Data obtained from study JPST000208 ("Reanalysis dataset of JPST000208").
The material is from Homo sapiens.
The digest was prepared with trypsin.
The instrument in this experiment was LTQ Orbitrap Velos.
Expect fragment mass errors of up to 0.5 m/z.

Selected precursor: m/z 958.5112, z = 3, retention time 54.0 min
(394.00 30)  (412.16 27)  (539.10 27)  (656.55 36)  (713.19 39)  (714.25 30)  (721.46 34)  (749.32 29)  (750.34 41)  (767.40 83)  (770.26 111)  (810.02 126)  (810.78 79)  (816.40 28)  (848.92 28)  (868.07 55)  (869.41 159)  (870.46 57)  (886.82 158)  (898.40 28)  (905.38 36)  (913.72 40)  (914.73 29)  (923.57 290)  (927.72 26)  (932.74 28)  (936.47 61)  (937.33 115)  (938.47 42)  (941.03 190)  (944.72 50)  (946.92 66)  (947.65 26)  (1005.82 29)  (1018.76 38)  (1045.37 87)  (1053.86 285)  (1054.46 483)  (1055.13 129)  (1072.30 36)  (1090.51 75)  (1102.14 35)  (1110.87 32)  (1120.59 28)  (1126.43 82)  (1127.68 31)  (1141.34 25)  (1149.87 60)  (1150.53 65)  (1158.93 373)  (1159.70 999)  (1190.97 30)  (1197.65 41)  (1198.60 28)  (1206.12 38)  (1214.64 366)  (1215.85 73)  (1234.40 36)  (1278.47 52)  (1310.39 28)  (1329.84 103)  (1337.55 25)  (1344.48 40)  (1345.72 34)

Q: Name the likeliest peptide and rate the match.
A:
* SQGGVQPIPSQGGKLEIAGTVVGHWAGSR | 99%

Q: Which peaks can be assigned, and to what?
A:
412.16  b5-NH3
713.19  y6
749.32  b8-H2O
750.34  b8-NH3
767.40  b8
770.26  y7
869.41  y8
870.46  y8 M+1
886.82  y27(3+)
923.57  y28-H2O(3+) or a10
1045.37  y21-H2O(2+) or y21-NH3(2+)
1054.46  y21(2+)
1126.43  y11
1158.93  y23(2+)
1197.65  y12
1198.60  y12 M+1
1214.64  y24-NH3(2+) or y24-H2O(2+)
1329.84  y27(2+)

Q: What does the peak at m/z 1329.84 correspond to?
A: What appears at m/z 1329.84 is y27(2+), namely the last 27 residues (GGVQPIPSQGGKLEIAGTVVGHWAGSR), charge 2+.

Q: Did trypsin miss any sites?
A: Missed cleavages: 1; C-terminal to K14.

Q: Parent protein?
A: Constitutive coactivator of PPAR-gamma-like protein 1 (FAM120A, Q9NZB2), residues 933 to 961.